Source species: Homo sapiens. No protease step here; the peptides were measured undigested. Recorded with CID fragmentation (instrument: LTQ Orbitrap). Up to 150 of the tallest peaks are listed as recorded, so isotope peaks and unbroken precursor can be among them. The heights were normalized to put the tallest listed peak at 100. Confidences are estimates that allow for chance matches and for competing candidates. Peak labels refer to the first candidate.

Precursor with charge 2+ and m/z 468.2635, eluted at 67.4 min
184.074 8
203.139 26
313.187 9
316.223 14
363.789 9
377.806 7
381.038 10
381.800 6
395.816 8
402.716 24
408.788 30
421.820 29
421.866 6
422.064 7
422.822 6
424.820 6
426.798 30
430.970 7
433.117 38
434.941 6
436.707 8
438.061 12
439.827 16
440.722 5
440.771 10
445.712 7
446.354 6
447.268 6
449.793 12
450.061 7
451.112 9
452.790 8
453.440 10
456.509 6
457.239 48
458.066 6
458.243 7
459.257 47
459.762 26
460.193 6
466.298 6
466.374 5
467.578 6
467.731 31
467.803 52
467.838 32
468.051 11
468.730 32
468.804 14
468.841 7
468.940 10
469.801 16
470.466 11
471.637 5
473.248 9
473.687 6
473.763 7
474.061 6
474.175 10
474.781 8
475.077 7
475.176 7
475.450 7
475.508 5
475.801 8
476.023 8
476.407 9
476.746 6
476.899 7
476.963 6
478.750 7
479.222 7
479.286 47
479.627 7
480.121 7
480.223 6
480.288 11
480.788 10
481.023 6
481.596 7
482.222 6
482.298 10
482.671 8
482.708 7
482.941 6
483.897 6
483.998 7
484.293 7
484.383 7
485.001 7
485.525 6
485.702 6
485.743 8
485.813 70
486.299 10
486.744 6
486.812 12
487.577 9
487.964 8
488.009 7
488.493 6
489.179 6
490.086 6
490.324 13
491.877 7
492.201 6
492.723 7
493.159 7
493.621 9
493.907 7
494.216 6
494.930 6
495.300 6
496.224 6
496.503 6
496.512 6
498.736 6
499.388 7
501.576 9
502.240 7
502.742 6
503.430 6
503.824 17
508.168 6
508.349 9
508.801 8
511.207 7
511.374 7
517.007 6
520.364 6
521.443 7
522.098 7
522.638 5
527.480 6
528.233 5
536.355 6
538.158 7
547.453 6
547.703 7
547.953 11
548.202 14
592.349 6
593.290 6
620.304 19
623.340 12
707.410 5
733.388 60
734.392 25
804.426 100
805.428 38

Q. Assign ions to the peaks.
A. 203.139 is y2; 313.187 is b3; 316.223 is y3; 457.239 is b5; 458.243 is b5 isotope; 459.257 is prec-H2O++; 459.762 is prec-H2O++ isotope; 479.286 is y4; 620.304 is b6; 623.340 is y6; 733.388 is b7; 734.392 is b7 isotope; 804.426 is b8; 805.428 is b8 isotope

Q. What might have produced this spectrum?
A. IAQGSYIAL
Probability correct: 95%

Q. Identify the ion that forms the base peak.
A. The signal at m/z 804.426 corresponds to b8, namely the first 8 residues (IAQGSYIA), charge 1+.

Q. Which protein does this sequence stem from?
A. BOS complex subunit NOMO1 (NOMO1, Q15155), residues 1156 to 1164; number of other genes with the same peptide: 2.

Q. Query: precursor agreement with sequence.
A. Against the calculated m/z of 468.2635, the error is +0.1 ppm.